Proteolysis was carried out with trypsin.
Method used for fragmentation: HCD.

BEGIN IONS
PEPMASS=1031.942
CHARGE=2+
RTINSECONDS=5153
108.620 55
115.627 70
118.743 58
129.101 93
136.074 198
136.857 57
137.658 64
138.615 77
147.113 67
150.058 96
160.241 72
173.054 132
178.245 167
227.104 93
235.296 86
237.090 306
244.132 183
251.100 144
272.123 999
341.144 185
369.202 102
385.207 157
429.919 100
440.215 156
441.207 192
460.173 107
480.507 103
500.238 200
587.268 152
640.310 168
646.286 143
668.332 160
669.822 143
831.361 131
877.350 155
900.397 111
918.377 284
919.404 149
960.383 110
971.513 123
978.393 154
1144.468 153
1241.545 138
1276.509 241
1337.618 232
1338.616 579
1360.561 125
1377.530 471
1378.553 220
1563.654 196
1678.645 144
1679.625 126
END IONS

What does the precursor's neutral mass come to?
Applying (m/z − 1.00728) × 2 yields 2061.869 Da.

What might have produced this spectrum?
DGVLDSVTDQDSKDSTYSM [0.99]

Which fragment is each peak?
272.123 b3 | 1377.530 y12 | 237.090 y2 | 918.377 y8 | 1276.509 y11 | 500.238 b5 | 136.074 imm. Y | 1563.654 y14 | 244.132 a3 | 668.332 b7-H2O | 385.207 b4 | 1144.468 y10-NH3 | 587.268 b6 | 1678.645 y15 | 251.100 internal YS | 173.054 b2 | 831.361 y7 | 150.058 y1

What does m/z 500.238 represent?
m/z 500.238 = b5; the first 5 residues (DGVLD), charge 1+.